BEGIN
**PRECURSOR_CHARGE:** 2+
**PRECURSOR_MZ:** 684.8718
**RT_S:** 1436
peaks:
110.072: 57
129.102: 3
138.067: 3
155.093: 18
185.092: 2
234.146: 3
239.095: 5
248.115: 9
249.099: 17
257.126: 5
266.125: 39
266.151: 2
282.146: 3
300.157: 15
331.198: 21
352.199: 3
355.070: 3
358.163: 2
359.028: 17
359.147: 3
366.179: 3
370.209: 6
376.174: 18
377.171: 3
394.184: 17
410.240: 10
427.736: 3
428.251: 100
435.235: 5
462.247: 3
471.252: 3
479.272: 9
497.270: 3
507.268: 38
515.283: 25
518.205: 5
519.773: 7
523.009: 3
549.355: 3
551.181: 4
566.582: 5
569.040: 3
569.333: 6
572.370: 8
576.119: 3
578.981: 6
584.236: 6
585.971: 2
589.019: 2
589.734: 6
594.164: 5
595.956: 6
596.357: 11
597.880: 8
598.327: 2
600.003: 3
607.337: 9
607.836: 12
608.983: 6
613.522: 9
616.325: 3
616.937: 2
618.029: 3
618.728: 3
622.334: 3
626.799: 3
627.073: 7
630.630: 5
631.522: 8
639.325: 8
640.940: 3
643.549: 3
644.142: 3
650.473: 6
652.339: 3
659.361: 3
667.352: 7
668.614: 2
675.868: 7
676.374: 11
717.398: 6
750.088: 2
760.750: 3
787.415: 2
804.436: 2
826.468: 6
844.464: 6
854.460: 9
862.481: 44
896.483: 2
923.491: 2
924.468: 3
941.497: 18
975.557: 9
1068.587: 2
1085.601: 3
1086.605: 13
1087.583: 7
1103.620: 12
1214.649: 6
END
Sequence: HQQIPLHSPPSK (prob. 0.99)
Mods: none
Precursor error: -1.4 ppm
Share of listed intensity explained: 66%
Backbone bonds with an ion: 8 of 11
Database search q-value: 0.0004
Protein match: Polyhomeotic-like protein 3 (PHC3, Q8NDX5)
Location: 308-319
Measured neutral mass: 1367.729 Da
Residues whose order the peaks leave open: H1-Q2, P5-L6, S11-K12
Peak labels:
mz,ion
428.25,y4
110.07,immonium H
862.48,y8
266.13,b2
507.27,b4
515.28,y5
331.20,y3
376.17,b3-H2O
941.50,b8
249.10,b2-NH3
394.18,b3
1086.61,y10-NH3
1103.62,y10
607.84,y11-NH3^2+
410.24,y4-H2O
479.27,a4
854.46,b7
607.34,y11-H2O^2+
975.56,y9
248.12,b2-H2O
519.77,b9^2+
675.87,precursor-H2O^2+
1214.65,y11-NH3
717.40,b6
844.46,y8-H2O
826.47,a7
370.21,int. QQI
257.13,int. QQ
435.24,int. PLHS
462.25,b8-H2O^2+
652.34,y6
234.15,y2
924.47,b8-NH3
282.15,int. SPP
1085.60,y10-H2O
471.25,b8^2+
497.27,y5-H2O
427.74,b7^2+
129.10,y1-H2O
923.49,b8-H2O
185.09,int. SP

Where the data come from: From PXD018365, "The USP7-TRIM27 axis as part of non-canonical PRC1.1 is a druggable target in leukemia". This one is from Homo sapiens. Sample conditions: strain: K562; genotype: expressing GFP-RING1B; treatment: vehicle (DMSO); extract: GFP-Trap pull-down. The sample was digested using trypsin. These are HCD spectra acquired on Q Exactive.